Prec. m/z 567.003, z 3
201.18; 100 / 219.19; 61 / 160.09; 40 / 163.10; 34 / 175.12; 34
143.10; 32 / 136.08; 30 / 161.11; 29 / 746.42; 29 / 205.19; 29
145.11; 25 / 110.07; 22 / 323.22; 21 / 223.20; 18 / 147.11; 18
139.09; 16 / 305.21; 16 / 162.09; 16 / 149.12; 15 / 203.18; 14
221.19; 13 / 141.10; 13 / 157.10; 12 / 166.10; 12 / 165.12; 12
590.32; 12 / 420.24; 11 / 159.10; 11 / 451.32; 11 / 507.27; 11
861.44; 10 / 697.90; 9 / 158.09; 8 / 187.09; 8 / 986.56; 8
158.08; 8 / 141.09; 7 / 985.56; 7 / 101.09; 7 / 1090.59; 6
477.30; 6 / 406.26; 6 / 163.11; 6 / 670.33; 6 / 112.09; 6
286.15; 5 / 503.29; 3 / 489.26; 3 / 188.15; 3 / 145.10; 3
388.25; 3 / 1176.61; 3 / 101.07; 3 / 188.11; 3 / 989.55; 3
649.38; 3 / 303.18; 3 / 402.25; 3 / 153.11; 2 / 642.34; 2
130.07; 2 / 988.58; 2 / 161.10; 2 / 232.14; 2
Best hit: (itraq8)-TK(itraq8)DGVSTVAGR (confidence 90%)
Mods: an iTRAQ 8-plex tag on the N-terminus and an iTRAQ 8-plex tag on K2 | Molecular formula: C58[13C]14H127N21[15N]2O23 | Monoisotopic mass: 1697.9886 Da | Species: Acanthochromis polyacanthus | Neutral mass: 1697.987 Da | Order not fixed by the main ion series: G4-V5
Labelled peaks: 175.12 y_1, 746.42 y_8, 305.21 intact tag, 590.32 y_6, 861.44 y_9, 158.09 y_1-NH3, 477.30 b_3^2, 406.26 b_1, 112.09 R-NH3 immonium, 286.15 y_3-NH3, 503.29 y_5, 649.38 b_7^2, 303.18 y_3, 402.25 y_4, 232.14 y_2

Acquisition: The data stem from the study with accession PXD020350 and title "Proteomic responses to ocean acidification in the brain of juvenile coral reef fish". Material from Acanthochromis polyacanthus was analysed. Sample details: material: whole brain; time: juvenile, 5 weeks old; extract: protein, tryptic peptides, SCX fractionated; mixed channels: control and elevated CO2 (short-term, long-term, inter-generational) for sensitive and tolerant parental phenotypes. enzyme=trypsin. Recorded on Q Exactive HF.